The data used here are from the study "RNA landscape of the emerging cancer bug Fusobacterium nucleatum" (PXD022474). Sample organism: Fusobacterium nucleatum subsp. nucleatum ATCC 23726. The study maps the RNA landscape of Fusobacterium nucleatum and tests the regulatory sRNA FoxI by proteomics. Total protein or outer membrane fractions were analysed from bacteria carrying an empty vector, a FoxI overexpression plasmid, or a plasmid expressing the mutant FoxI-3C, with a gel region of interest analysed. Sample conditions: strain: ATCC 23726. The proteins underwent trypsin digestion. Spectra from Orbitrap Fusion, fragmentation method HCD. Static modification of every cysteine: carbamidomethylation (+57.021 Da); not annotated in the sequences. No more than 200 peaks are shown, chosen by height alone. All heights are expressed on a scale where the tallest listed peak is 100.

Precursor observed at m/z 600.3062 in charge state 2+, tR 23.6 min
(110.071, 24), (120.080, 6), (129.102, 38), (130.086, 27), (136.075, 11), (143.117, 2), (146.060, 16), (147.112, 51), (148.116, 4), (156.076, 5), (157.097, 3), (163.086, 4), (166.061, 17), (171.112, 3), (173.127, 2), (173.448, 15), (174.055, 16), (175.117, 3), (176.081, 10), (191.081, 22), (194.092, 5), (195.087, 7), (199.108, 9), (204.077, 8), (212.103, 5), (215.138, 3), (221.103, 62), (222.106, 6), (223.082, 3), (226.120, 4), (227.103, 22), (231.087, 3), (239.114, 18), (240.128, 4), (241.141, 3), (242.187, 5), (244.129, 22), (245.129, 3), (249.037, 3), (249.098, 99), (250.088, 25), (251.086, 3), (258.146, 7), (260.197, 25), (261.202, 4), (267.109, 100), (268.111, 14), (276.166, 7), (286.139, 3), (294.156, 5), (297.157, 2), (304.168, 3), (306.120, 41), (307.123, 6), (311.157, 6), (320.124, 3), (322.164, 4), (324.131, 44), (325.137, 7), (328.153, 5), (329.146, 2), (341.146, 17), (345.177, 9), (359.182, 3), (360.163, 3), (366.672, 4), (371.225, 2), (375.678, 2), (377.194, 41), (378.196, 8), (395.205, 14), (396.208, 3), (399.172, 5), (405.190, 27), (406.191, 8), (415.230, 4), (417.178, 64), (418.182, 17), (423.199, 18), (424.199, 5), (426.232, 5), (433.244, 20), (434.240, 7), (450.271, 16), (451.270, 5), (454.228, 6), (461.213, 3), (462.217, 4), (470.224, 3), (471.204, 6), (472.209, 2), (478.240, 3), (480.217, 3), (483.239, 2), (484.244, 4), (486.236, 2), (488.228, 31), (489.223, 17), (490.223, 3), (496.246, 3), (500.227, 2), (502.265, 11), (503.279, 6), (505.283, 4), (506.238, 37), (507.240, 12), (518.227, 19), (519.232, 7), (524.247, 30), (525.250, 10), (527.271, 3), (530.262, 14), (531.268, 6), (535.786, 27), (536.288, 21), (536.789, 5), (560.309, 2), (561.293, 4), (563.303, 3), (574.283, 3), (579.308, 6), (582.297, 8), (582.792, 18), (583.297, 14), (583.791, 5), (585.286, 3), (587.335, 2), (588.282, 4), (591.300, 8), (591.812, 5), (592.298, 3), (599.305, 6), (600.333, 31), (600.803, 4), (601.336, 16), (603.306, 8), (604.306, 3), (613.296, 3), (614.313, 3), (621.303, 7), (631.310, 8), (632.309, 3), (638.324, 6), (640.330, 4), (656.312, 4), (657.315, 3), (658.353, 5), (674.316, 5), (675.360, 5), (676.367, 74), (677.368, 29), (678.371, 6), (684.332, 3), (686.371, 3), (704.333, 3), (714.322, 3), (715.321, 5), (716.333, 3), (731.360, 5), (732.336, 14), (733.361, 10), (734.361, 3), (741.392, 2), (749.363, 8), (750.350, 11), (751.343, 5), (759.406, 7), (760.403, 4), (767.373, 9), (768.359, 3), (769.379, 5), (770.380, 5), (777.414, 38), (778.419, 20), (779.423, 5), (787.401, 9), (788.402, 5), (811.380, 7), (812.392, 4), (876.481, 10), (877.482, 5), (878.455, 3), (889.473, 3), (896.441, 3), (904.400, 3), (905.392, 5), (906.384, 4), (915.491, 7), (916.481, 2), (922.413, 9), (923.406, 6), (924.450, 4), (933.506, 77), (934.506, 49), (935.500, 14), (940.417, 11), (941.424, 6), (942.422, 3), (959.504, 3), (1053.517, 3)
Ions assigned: 147.112 [y1 +K], 260.197 [y2 +I], 450.271 [y3 +W[Trp->Kynurenin]], 676.367 [y5 +PE], 777.414 [y6 +T], 876.481 [y7 +V], 933.506 [y8 +G], 535.786 [y9^2 +H], 267.109 [b2 +EH], 324.131 [b3 +G], 423.199 [b4 +V], 524.247 [b5 +T], 621.303 [b6 +P], 311.157 [b6^2], 750.350 [b7 +E], 375.678 [b7^2], 940.417 [b8 +W[Trp->Kynurenin]], 129.102 [y1-H2O], 130.086 [y1-NH3], 242.187 [y2-H2O], 433.244 [y3-NH3], 658.353 [y5-H2O], 759.406 [y6-H2O], 915.491 [y8-H2O], 916.481 [y8-NH3], 527.271 [y9-NH3^2], 249.098 [b2-H2O], 306.120 [b3-H2O], 405.190 [b4-H2O], 506.238 [b5-H2O], 732.336 [b7-H2O], 366.672 [b7-H2O^2], 922.413 [b8-H2O], 239.114 [a2], 395.205 [a4], 591.300 [parent-H2O^2], 157.097 [internal GV], 171.112 [internal TP-CO], 195.087 [internal HG], 199.108 [internal TP], 227.103 [internal PE], 258.146 [internal GVT], 294.156 [internal HGV], 304.168 [internal W[Trp->Kynurenin]I], 320.124 [internal EW[Trp->Kynurenin]], 328.153 [internal TPE], 417.178 [internal PEW[Trp->Kynurenin]], 518.227 [internal TPEW[Trp->Kynurenin]], 530.262 [internal PEW[Trp->Kynurenin]I], 110.071 [Imm-H], 148.116 [y1 iso1], 261.202 [y2 iso1], 268.111 [b2 iso1], 307.123 [b3-H2O iso1], 325.137 [b3 iso1], 396.208 [a4 iso1], 406.191 [b4-H2O iso1], 418.182 [internal PEW[Trp->Kynurenin] iso1], 424.199 [b4 iso1], 507.240 [b5-H2O iso1], 519.232 [internal TPEW[Trp->Kynurenin] iso1], 525.250 [b5 iso1], 531.268 [internal PEW[Trp->Kynurenin]I iso1], 536.288 [y9^2 iso1], 536.789 [y9^2 iso2], 677.368 [y5 iso1], 678.371 [y5 iso2], 760.403 [y6-H2O iso1], 778.419 [y6 iso1], 779.423 [y6 iso2], 877.482 [y7 iso1], 934.506 [y8 iso1], 941.424 [b8 iso1], 942.422 [b8 iso2]
Likeliest peptide: EHGVTPEW[Trp->Kynurenin]IK
Probability correct: 90%
Lower-ranked matches: none in contention
PTMs: oxidation to kynurenine on W8
Formula: C54H82N14O17
Calculated mass: 1198.5982 Da
Precursor mass error: -0.3 ppm
Matched intensity: 61%
Cleavages seen: 9 of 9
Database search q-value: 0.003
Protein: Acetyl-CoA C-acetyltransferase (atoB, D5RE94)
Protein positions: 334-343